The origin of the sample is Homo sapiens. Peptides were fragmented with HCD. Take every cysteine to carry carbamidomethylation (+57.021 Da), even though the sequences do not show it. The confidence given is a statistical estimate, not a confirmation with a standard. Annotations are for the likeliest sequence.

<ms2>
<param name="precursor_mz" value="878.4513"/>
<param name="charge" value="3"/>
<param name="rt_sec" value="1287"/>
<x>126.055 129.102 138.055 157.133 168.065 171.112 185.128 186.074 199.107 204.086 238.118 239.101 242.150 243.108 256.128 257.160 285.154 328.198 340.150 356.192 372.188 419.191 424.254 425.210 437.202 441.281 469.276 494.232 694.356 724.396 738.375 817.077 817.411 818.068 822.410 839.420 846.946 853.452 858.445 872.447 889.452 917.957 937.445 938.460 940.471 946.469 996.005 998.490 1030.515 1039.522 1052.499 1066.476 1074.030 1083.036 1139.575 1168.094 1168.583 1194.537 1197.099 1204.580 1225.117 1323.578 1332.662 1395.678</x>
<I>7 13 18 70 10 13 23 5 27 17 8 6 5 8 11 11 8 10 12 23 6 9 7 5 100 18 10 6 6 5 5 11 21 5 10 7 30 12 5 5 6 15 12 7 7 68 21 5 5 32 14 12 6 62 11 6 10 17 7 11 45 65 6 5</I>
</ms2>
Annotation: y7 738.375, y8 +T 839.420, y9 +T 940.471, y11 +YT 1204.580, y12 +K 1332.662, y17²⁺ 889.452, y18²⁺ +G 917.957, y19²⁺ +G 946.469, y20²⁺ +V 996.005, y21²⁺ +S 1039.522, y22²⁺ +S 1083.036, y23²⁺ +L 1139.575, y24²⁺ +G 1168.094, y26²⁺ +GG 1225.117, y26³⁺ 817.077, b2 +AI 185.128, b3 +G 242.150, b5 +GG 356.192, b6 +L 469.276, y21-H2O²⁺ 1030.515, y22-H2O²⁺ 1074.030, b9-H2O 724.396, a2 157.133, a5 328.198, a6 441.281, precursor-H2O³⁺ 872.447, int IG 171.112, int IGGG 285.154, y26³⁺+i 817.411
Putative peptide: AIGGGLSSVGGGSSTIKYTTTSSSSRKS 0.99
Modifications: none | Calculated monoisotopic mass: 2632.3304 Da | Intensity explained: 51% | Backbone bonds with an ion: 15 of 27 | Measured neutral mass: 2632.332 Da